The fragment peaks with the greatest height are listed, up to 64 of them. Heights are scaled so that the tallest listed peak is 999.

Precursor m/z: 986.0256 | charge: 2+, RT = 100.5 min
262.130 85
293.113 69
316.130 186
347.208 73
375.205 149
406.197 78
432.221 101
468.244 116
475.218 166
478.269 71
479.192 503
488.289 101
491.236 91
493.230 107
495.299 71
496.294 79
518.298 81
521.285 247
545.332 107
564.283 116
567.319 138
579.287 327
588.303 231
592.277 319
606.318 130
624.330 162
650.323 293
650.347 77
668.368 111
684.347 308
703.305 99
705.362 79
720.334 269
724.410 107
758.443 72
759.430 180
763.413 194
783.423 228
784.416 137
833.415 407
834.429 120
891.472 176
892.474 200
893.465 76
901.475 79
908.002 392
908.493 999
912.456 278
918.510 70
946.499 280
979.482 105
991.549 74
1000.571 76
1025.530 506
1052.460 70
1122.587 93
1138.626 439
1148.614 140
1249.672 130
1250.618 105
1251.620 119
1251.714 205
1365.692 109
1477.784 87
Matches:
  WEYLQLILEVYQFAR (confidence 99%)
Mods: none | Molecular formula: C96H139N21O24 | Matched intensity: 40% | Bonds covered: 10 of 14 | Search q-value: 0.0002 | Order taken from the database: W1-E2, Q12-R15
Ion assignments: 316.130 is b2; 479.192 is b3; 518.298 is internal YLQL; 521.285 is y4; 564.283 is a4; 592.277 is b4; 684.347 is y5; 703.305 is b5-NH3; 720.334 is b5; 783.423 is y6; 833.415 is b6; 912.456 is y7; 918.510 is a7; 946.499 is b7; 1025.530 is y8; 1138.626 is y9; 1251.714 is y10
Looks chimeric with: EYISLLEMVQLAFQER/2 at m/z 985.01, with 293.113 is b2; 406.197 is b3; 432.221 is y3; 493.230 is b4; 579.287 is y4; 606.318 is b5; 650.323 is y5; 763.413 is y6; 891.472 is y7; 979.482 is b8; 1250.618 is y10

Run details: Sample: Adineta vaga. Experimental condition: material: whole animal soluble protein extract. Proteins were proteolysed with trypsin. The experiment used timsTOF Pro as its mass spectrometer.